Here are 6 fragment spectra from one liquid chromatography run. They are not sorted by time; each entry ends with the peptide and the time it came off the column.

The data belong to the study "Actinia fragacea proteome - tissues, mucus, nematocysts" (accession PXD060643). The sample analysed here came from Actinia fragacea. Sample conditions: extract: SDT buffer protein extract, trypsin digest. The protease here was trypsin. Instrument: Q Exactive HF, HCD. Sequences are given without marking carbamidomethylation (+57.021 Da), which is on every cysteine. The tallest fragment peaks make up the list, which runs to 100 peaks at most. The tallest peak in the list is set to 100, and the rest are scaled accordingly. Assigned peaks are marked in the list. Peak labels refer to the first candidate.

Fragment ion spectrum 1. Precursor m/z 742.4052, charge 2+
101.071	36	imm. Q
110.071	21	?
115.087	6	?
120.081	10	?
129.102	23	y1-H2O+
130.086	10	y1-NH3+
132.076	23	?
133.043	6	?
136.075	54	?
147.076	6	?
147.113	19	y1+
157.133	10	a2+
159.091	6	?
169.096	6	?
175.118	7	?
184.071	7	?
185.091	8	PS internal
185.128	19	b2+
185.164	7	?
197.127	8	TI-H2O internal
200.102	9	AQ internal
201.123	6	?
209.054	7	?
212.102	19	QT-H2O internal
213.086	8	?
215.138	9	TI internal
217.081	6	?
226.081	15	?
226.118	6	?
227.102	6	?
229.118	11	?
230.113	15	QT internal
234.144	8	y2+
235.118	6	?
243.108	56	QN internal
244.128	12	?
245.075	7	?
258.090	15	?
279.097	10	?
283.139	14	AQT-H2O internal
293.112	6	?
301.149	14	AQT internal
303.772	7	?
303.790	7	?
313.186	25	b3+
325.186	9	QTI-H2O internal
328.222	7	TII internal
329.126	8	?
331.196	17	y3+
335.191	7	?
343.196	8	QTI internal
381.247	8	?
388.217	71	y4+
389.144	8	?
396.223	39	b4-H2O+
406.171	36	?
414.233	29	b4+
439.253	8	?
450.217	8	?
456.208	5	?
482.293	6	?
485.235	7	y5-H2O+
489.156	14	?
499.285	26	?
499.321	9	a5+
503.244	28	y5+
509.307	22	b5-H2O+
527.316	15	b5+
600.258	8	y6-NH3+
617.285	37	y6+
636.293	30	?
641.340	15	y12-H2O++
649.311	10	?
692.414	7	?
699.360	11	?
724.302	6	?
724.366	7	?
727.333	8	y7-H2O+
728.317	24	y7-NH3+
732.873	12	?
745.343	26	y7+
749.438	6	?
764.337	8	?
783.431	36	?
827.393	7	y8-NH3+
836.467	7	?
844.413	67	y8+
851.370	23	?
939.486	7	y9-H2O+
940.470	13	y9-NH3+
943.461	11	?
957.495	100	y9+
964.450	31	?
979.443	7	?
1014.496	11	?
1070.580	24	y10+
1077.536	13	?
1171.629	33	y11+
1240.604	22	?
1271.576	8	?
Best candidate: IAQTIIVQNN[+0.9840]GPSK
Conf.: almost certain
RT: 30.9 min

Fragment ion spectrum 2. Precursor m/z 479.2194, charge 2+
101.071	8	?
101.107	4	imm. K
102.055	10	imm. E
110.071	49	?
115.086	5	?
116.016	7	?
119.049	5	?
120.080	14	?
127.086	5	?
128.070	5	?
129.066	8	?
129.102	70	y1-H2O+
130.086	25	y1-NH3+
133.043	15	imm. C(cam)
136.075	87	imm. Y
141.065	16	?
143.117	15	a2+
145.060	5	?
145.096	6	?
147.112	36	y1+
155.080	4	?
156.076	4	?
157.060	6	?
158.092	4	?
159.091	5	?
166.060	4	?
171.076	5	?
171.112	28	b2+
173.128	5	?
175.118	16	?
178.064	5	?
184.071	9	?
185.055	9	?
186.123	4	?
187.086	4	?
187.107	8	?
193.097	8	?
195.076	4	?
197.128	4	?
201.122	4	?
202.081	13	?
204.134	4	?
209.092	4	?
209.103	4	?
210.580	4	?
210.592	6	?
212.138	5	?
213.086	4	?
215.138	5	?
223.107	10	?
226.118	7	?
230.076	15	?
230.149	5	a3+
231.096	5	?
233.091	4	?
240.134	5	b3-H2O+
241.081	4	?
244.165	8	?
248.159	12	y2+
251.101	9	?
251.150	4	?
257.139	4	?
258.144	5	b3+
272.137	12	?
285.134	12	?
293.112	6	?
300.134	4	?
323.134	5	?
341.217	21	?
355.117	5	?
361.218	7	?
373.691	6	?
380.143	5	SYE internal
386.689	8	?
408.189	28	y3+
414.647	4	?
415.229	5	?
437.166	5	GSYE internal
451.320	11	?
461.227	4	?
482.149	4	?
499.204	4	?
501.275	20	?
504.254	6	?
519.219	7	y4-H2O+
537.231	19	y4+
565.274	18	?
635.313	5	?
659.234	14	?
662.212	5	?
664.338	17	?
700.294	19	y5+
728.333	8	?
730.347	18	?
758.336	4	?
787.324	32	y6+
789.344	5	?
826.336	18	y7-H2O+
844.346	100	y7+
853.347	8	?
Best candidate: IGSYECTK
Conf.: almost certain
RT: 12.2 min

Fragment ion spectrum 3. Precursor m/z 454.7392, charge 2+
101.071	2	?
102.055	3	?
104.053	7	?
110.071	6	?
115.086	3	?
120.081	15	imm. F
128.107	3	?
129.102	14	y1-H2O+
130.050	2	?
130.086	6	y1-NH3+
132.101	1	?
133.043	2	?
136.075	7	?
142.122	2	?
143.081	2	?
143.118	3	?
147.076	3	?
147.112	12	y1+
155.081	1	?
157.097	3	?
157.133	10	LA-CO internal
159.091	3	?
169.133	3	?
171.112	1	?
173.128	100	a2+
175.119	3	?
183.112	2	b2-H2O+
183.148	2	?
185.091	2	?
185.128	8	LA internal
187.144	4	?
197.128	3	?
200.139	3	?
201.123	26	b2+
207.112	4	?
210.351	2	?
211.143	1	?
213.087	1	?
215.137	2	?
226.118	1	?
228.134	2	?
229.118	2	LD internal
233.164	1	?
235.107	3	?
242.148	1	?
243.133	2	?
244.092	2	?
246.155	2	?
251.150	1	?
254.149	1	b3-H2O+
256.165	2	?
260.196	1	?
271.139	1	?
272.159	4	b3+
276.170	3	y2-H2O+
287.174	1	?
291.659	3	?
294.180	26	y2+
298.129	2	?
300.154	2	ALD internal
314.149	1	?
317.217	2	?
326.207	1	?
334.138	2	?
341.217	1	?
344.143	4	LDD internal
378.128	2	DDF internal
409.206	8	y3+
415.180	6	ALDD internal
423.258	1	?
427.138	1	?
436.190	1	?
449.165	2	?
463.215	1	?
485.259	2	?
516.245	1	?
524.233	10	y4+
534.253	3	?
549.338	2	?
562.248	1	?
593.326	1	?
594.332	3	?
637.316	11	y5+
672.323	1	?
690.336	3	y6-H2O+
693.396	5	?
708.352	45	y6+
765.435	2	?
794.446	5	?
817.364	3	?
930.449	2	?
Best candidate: SLALDDFK
Conf.: almost certain
RT: 41.3 min

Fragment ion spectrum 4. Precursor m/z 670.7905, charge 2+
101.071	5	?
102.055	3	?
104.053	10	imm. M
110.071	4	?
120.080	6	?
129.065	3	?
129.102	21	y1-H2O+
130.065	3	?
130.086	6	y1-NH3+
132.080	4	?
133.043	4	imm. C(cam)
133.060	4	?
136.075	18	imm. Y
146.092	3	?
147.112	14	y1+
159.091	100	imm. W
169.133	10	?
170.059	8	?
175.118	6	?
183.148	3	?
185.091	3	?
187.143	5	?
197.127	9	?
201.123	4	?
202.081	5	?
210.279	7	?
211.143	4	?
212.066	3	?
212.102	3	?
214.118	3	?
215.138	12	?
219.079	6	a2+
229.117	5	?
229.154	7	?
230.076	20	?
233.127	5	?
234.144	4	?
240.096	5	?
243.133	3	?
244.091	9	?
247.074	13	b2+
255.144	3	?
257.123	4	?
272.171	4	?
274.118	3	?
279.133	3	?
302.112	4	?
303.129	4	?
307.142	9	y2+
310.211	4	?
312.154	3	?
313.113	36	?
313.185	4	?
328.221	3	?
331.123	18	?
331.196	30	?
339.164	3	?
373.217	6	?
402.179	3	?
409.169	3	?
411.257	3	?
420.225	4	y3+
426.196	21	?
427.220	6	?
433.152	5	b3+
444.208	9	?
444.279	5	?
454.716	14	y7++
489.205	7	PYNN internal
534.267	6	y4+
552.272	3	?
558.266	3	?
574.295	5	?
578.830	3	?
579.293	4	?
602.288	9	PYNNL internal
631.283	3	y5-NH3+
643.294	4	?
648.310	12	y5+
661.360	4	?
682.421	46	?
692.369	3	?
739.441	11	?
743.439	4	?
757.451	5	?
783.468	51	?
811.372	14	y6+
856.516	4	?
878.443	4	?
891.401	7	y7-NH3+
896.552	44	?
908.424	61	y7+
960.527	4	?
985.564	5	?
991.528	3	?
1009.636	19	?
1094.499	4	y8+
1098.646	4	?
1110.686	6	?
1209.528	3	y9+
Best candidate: MDWPYNNLCK
Conf.: almost certain
RT: 48.8 min

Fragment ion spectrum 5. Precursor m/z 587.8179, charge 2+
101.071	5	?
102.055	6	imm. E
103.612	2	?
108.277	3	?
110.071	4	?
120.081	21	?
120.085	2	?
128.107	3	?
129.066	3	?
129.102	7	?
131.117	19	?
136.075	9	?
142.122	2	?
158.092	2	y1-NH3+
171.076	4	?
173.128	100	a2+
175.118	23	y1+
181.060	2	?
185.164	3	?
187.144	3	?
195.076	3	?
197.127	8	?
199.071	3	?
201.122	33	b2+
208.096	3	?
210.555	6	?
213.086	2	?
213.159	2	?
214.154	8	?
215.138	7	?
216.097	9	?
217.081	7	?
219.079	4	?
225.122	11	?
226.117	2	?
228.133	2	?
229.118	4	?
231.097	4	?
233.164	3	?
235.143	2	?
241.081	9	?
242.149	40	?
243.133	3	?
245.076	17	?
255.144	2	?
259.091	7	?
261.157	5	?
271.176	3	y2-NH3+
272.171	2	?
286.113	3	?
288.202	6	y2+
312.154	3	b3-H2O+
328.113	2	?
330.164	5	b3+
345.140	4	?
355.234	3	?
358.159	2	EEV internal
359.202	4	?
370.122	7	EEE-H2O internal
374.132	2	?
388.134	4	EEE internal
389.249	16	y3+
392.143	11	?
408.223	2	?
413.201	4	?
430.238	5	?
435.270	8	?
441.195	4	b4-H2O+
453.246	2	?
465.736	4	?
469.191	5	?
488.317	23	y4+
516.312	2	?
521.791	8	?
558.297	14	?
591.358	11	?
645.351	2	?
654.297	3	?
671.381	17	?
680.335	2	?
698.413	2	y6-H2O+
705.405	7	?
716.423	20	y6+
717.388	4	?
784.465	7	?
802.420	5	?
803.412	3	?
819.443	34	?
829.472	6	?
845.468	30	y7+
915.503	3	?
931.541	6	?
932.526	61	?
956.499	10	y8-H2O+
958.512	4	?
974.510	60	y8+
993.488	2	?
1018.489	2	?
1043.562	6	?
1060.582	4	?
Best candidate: SIEEEVVTLR
Conf.: almost certain
RT: 44.6 min

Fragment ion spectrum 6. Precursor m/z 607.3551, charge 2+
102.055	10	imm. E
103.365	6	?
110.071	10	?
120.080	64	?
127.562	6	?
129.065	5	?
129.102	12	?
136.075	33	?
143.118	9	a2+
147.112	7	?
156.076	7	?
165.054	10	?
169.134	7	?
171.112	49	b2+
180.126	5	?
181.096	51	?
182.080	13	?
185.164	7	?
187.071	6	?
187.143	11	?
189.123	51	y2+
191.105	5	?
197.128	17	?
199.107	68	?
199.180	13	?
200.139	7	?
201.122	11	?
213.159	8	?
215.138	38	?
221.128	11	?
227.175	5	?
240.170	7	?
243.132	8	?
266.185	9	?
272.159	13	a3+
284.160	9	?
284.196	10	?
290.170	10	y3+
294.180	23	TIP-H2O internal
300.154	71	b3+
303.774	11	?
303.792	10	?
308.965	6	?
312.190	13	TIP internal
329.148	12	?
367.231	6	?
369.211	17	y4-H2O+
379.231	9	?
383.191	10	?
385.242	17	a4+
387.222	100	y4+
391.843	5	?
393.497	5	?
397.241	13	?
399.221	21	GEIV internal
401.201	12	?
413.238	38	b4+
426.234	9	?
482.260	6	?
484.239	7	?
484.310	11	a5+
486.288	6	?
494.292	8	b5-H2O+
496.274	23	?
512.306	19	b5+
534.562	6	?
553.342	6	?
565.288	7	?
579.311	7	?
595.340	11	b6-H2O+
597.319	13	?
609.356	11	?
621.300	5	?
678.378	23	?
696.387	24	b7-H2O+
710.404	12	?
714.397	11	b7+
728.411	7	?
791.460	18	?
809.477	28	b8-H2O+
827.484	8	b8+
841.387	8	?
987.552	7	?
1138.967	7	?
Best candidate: LGEIVTTIPTIG
Conf.: almost certain
RT: 71.6 min